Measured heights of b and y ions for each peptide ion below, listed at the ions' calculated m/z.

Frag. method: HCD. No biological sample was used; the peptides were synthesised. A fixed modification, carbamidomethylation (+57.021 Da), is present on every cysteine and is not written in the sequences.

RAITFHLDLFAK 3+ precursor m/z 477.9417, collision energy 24
(147.113, 222) "y1" | (363.706, 667) "b6++" | (420.248, 222) "b7++" | (422.240, 333) "y7++" | (442.277, 111) "b4" | (477.761, 1000) "b8++"
(534.303, 667) "b9++" | (589.346, 778) "b5" | (593.329, 333) "y5" | (607.838, 444) "b10++" | (643.356, 333) "b11++" | (706.413, 556) "y6"

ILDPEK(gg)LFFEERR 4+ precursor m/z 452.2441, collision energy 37
(166.114, 220) "y2++" | (175.119, 510) "y1" | (227.175, 350) "b2" | (230.635, 350) "y3++" | (331.220, 190) "y2" | (342.202, 210) "b3"
(368.690, 200) "y5++" | (439.255, 50) "b4" | (442.225, 600) "y6++" | (460.263, 120) "y3" | (488.925, 560) "y10+++" | (498.767, 820) "y7++"
(619.836, 550) "y8++" | (684.357, 760) "y9++" | (732.883, 1000) "y10++"

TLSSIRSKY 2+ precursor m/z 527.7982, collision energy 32
(182.081, 60) "y1" | (215.139, 190) "b2" | (302.171, 20) "b3" | (420.732, 90) "y7++" | (477.274, 50) "y8++" | (553.309, 30) "y4"
(658.388, 20) "b6" | (666.393, 40) "y5" | (753.425, 130) "y6" | (840.457, 1000) "y7" | (873.515, 30) "b8" | (953.541, 30) "y8"

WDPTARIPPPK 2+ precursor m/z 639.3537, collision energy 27
(147.113, 10) "y1" | (244.166, 40) "y2" | (302.114, 60) "b2" | (341.218, 80) "y3" | (438.271, 150) "y4" | (469.248, 70) "b8++"
(488.801, 1000) "y9++" | (517.775, 80) "b9++" | (546.314, 50) "y10++" | (566.301, 20) "b10++" | (727.352, 20) "b6" | (778.493, 10) "y7"
(840.436, 100) "b7" | (879.541, 20) "y8" | (937.489, 30) "b8" | (976.594, 150) "y9" | (1091.621, 20) "y10"

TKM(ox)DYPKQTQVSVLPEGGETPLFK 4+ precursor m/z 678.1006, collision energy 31
(147.113, 70) "y1" | (230.150, 70) "b2" | (294.181, 90) "y2" | (475.234, 40) "b12+++" | (492.212, 40) "b4" | (504.318, 220) "y4"
(537.777, 1000) "y10++" | (594.319, 60) "y11++" | (605.366, 120) "y5" | (619.298, 100) "b10++" | (655.276, 190) "b5" | (668.832, 250) "b11++"
(702.346, 40) "b19+++" | (712.348, 190) "b12++" | (734.408, 40) "y6" | (761.882, 330) "b13++" | (791.430, 90) "y7" | (818.424, 250) "b14++"
(848.451, 460) "y8" | (977.494, 160) "y9" | (1074.547, 520) "y10"

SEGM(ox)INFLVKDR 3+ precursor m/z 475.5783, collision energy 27
(175.119, 80) "y1" | (217.082, 300) "b2" | (274.103, 40) "b3" | (290.146, 40) "y2" | (315.700, 20) "y5++" | (389.235, 40) "y6++"
(418.241, 110) "y3" | (421.139, 20) "b4" | (446.256, 140) "y7++" | (502.798, 260) "y8++" | (517.309, 160) "y4" | (576.316, 90) "y9++"
(604.826, 1000) "y10++" | (630.393, 110) "y5" | (669.348, 60) "y11++" | (777.462, 80) "y6" | (795.334, 10) "b7" | (891.505, 120) "y7"
(1004.589, 60) "y8"

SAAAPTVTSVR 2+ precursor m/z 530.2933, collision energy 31
(159.076, 230) "b2" | (175.119, 20) "y1" | (230.114, 650) "b3" | (301.151, 120) "b4" | (361.219, 20) "y3" | (380.222, 430) "y7++"
(415.740, 30) "y8++" | (462.267, 70) "y4" | (561.336, 70) "y5" | (662.383, 90) "y6" | (759.436, 1000) "y7" | (830.473, 110) "y8"
(901.510, 110) "y9"

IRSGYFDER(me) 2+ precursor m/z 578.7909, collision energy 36
(189.135, 240) "y1" | (270.192, 60) "b2" | (318.177, 1000) "y2" | (357.224, 10) "b3" | (414.246, 10) "b4" | (433.204, 20) "y3"
(522.249, 30) "y8++" | (577.309, 50) "b5" | (580.273, 30) "y4" | (724.378, 40) "b6" | (743.336, 10) "y5" | (800.357, 60) "y6"
(839.405, 670) "b7" | (887.389, 230) "y7" | (968.447, 60) "b8"

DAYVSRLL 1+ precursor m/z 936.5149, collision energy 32
(187.071, 20) "b2" | (245.186, 40) "y2" | (350.135, 480) "b3" | (401.287, 40) "y3" | (449.203, 150) "b4" | (488.319, 50) "y4"
(536.235, 40) "b5" | (587.388, 30) "y5" | (692.336, 300) "b6" | (750.451, 30) "y6" | (805.420, 110) "b7" | (821.488, 1000) "y7"